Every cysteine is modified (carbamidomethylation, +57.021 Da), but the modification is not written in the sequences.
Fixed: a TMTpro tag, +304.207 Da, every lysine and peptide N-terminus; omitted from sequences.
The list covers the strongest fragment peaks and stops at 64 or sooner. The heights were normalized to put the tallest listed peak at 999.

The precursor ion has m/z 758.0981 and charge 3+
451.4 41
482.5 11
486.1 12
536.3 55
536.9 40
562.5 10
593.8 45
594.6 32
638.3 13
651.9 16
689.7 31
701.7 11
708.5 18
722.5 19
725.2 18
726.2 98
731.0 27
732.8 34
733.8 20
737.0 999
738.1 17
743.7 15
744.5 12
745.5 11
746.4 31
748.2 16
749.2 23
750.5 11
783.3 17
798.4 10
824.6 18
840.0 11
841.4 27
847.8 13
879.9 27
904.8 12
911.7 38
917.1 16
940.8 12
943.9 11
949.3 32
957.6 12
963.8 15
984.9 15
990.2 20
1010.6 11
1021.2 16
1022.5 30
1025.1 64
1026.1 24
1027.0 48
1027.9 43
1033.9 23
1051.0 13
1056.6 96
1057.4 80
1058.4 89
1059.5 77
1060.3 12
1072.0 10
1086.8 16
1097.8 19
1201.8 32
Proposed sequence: ASVM(ox)VYDDTSKK [90%]
Theoretical neutral mass: 2271.2602 Da | Mass error: +5.4 ppm | Matched intensity: 6% | Bonds covered: 3 of 11 | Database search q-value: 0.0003 | Species: Homo sapiens | Precursor neutral mass: 2271.272 Da
Assigned peaks: 593.8 (y5^2), 451.4 (y1), 911.7 (b11^2), 949.3 (y11^2)

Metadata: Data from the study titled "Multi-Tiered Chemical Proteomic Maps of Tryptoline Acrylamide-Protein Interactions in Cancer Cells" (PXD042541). Sample source (organism): Homo sapiens. Sample conditions: strain: Ramos; material: cells. The digestion used trypsin. How were the ions fragmented? By CID. Fragment m/z values are accurate only to about 0.5.